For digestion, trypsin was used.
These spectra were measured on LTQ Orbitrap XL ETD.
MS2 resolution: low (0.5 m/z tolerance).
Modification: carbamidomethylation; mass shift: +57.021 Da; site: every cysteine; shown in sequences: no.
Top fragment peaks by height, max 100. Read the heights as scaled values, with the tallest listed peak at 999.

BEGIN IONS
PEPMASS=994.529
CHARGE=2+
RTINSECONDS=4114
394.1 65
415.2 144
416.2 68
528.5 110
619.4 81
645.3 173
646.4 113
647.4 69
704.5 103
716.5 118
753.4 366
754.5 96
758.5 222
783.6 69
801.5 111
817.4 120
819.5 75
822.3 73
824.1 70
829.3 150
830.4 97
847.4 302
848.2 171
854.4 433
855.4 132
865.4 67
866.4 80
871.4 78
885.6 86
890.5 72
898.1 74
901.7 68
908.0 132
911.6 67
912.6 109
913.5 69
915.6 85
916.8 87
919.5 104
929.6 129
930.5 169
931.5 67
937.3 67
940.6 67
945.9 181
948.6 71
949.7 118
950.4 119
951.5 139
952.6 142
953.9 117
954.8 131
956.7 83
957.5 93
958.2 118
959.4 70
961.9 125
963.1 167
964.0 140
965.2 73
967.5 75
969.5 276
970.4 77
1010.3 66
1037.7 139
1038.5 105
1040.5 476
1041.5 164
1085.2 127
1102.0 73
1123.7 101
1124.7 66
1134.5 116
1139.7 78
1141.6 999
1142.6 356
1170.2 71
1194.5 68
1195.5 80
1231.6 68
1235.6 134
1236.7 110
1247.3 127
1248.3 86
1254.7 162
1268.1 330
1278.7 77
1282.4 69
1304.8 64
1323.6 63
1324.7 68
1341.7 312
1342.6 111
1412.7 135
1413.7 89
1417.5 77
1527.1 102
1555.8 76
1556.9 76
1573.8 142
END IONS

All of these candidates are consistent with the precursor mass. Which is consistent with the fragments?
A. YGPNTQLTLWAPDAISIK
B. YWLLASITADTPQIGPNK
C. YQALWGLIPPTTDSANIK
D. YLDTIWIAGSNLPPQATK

B - YWLLASITADTPQIGPNK. b and y ions that find a matching peak: 4 for A, 18 for B, 5 for C and 2 for D.

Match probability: 0.99
Fragment annotation:
* 415.2 = y4
* 619.4 = a5
* 753.4 = y7
* 754.5 = y7 M+1
* 819.5 = a7
* 847.4 = b7
* 854.4 = y8
* 855.4 = y8 M+1
* 930.5 = b8-H2O
* 931.5 = b8-H2O M+1
* 948.6 = b8
* 969.5 = y9
* 970.4 = y9 M+1
* 1040.5 = y10
* 1041.5 = y10 M+1
* 1134.5 = b10
* 1141.6 = y11
* 1142.6 = y11 M+1
* 1235.6 = b11
* 1254.7 = y12
* 1323.6 = y13-H2O
* 1341.7 = y13
* 1342.6 = y13 M+1
* 1412.7 = y14
* 1413.7 = y14 M+1
* 1555.8 = b14-H2O
* 1556.9 = b14-H2O M+1
* 1573.8 = b14